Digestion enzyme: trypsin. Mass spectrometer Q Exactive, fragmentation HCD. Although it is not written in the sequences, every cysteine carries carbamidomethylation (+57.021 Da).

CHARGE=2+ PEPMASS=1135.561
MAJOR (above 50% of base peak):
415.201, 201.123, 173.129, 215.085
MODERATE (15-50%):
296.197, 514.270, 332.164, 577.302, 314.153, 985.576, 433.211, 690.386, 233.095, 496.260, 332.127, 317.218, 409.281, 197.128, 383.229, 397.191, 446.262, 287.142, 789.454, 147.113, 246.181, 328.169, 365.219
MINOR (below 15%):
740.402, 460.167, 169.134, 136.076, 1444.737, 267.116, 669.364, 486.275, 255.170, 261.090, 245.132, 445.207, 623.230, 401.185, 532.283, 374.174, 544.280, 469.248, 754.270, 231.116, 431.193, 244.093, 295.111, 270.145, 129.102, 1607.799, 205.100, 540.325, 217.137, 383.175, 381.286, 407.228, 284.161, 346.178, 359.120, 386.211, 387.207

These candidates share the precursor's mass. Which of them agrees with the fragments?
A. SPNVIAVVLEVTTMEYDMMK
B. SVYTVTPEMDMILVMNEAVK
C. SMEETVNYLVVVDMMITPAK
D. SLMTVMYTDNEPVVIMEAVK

Candidate D. In terms of matched b and y ions, the counts are 1 for A, 4 for B, 2 for C and 14 for D.

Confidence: almost certain
Marked peaks: 147.11 (y1) | 246.18 (y2) | 317.22 (y3) | 446.26 (y4) | 577.30 (y5) | 690.39 (y6) | 789.45 (y7) | 985.58 (y9) | 1444.74 (y13) | 1607.80 (y14) | 201.12 (b2) | 332.16 (b3) | 433.21 (b4) | 532.28 (b5) | 129.10 (y1-H2O) | 314.15 (b3-H2O) | 415.20 (b4-H2O) | 514.27 (b5-H2O) | 173.13 (a2) | 169.13 (int PV-CO) | 197.13 (int PV) | 205.10 (int MT-CO) | 215.09 (int MT-H2O) | 217.14 (int LM-CO) | 231.12 (int VM) | 233.10 (int MT) | 244.09 (int NE) | 245.13 (int LM) | 261.09 (int ME) | 267.12 (int MY-CO) | 295.11 (int MY) | 296.20 (int PVV) | 328.17 (int LMT-H2O) | 332.13 (int MEA) | 346.18 (int LMT) | 359.12 (int DNE) | 374.17 (int IME) | 409.28 (int PVVI) | 431.19 (int MEAV) | 460.17 (int TDNE) | 540.33 (int PVVIM) | 669.36 (int PVVIME) | 136.08 (Y immonium)